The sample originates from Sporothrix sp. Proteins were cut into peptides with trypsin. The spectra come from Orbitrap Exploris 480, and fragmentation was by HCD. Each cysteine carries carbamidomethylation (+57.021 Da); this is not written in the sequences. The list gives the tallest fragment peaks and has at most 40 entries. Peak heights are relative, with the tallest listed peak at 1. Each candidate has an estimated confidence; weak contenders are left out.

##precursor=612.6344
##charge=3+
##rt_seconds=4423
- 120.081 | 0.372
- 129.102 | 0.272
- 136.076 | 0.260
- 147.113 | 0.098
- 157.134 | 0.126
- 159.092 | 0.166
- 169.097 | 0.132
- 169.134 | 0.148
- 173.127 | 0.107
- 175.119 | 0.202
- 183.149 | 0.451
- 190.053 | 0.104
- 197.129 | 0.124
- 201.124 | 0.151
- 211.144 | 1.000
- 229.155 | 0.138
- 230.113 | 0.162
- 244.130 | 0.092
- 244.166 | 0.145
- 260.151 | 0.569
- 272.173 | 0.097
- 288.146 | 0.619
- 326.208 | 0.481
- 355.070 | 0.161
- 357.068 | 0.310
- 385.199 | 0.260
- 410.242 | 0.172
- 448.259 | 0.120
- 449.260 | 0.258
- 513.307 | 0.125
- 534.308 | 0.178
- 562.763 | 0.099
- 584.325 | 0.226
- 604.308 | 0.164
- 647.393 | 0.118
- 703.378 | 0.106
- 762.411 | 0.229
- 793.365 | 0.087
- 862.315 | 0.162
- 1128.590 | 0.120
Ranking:
1. [Acetyl]-M[Oxidation]ENDKGEIVDLYVPR [0.99]
Modifications: acetylation on the N-terminus and oxidation on M1 | Molecular formula: C79H126N20O28S | Theoretical neutral mass: 1834.8771 Da | Bond coverage: 7 of 14 | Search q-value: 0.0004 | Protein match: 40S ribosomal protein S21 (RPS21, A0ABP0DEM4)
Fragment assignments: 175.119: y1 | 272.173: y2 | 534.308: y4 | 647.393: y5 | 762.411: y6 | 190.053: b1 | 862.315: b7 | 136.076: immonium Y